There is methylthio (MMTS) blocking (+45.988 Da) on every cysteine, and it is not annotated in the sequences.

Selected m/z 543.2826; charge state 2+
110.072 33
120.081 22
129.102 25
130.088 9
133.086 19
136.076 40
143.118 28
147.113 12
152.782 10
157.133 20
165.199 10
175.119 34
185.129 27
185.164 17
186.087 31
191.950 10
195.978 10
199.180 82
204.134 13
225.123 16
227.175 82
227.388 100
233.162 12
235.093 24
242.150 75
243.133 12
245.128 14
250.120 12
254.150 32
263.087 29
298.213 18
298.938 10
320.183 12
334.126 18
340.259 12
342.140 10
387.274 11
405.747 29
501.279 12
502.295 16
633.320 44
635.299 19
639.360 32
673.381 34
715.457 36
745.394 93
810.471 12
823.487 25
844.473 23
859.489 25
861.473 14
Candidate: CLAIHDVIR
Reliability: near certain
Other contenders: -
Chemical formula: C46H80N14O12S2 | Theoretical neutral mass: 1084.5522 Da | Share of listed intensity explained: 17% | Protein match: Probable ATP-dependent RNA helicase DHX40 (DHX40, Q8IX18) | Measured neutral mass: 1084.551 Da
Labelled peaks:
mz,ion
175.119,y1
387.274,y3
502.295,y4
639.360,y5
320.183,y5²⁺
823.487,y7
263.087,b2
334.126,b3
235.093,a2
110.072,imm. H

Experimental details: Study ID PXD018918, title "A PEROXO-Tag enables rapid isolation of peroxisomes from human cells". Source species: Homo sapiens. Proteins were proteolysed with trypsin. Instrument | Q Exactive HF-X.